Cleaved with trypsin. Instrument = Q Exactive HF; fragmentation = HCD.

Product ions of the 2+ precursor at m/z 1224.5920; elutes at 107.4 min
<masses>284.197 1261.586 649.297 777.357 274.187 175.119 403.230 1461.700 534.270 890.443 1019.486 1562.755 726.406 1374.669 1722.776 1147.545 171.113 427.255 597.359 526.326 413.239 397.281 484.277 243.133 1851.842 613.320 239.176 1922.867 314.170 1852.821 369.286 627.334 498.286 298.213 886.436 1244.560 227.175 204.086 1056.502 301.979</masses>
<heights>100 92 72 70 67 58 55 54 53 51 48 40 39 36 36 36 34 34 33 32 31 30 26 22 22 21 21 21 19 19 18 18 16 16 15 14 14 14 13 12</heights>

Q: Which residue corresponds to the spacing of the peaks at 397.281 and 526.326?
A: It works out to 129.045, which fits glutamate (E) (residue mass 129.043).

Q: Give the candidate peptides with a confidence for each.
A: VALLEAEC[Carbamidomethyl]TSLNQELQDMEVR
ID confidence: 99%

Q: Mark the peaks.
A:
m/z 284.197: b_3
m/z 1261.586: y_10
m/z 649.297: y_5
m/z 777.357: y_6
m/z 274.187: y_2
m/z 175.119: y_1
m/z 403.230: y_3
m/z 1461.700: y_12
m/z 534.270: y_4
m/z 890.443: y_7
m/z 1019.486: y_8
m/z 1562.755: y_13
m/z 726.406: b_7
m/z 1374.669: y_11
m/z 1722.776: y_14
m/z 1147.545: y_9
m/z 171.113: b_2
m/z 427.255: int(ALLE)
m/z 597.359: b_6
m/z 526.326: b_5
m/z 397.281: b_4
m/z 243.133: int(LE)
m/z 1851.842: y_15
m/z 1922.867: y_16
m/z 314.170: int(LEA)
m/z 369.286: a_4
m/z 298.213: int(ALL)
m/z 886.436: b_8
m/z 1244.560: y_10-NH3
m/z 227.175: int(LL)
m/z 1056.502: b_10-H2O

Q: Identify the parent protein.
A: Golgin candidate 1 (GC1, Q8S8N9), residues 466 to 486; number of other genes with the same peptide: 3.

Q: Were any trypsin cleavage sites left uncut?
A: Zero.